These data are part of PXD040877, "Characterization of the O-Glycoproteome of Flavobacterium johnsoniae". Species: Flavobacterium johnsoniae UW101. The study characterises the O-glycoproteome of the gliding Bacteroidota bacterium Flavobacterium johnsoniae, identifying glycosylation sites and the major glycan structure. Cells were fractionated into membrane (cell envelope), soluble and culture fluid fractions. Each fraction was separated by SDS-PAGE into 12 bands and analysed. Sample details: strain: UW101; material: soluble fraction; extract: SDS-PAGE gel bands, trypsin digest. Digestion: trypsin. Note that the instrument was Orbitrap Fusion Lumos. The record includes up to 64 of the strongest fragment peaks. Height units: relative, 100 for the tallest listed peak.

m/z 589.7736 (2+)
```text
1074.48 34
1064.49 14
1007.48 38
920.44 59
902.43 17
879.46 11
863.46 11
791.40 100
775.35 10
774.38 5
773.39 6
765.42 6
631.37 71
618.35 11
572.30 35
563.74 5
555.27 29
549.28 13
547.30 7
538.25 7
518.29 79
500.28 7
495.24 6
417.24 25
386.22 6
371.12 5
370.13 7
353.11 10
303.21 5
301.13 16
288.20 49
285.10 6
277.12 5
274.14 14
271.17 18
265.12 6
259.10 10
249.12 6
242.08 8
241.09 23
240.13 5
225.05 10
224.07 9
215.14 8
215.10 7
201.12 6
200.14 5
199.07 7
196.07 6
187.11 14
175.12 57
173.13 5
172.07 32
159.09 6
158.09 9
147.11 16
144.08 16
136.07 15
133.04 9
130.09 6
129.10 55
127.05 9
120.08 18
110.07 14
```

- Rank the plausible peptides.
  NGSEC[Carbamidomethyl]LTEIR, 99%

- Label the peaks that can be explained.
  133.04 -> immonium C(cam) | 144.08 -> a2 | 158.09 -> y1-NH3 | 172.07 -> b2 | 175.12 -> y1 | 215.14 -> LT internal | 241.09 -> b3-H2O | 242.08 -> b3-NH3 | 259.10 -> b3 | 271.17 -> y2-NH3 | 288.20 -> y2 | 370.13 -> b4-H2O | 371.12 -> b4-NH3 | 417.24 -> y3 | 495.24 -> y8-H2O^2 | 500.28 -> y4-H2O | 518.29 -> y4 | 631.37 -> y5 | 773.39 -> y6-H2O | 774.38 -> y6-NH3 | 791.40 -> y6 | 902.43 -> y7-H2O | 920.44 -> y7 | 1007.48 -> y8 | 1064.49 -> y9

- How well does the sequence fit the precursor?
  That is an error of -6.0 ppm, since the calculated m/z is 589.7771.

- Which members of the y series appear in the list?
  y1, y2, y3, y4, y5, y6, y7, y8 and y9.

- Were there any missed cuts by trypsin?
  There are none.

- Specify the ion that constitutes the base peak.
  At m/z 791.40: y6, corresponding to the last 6 residues (CLTEIR), charge 1+.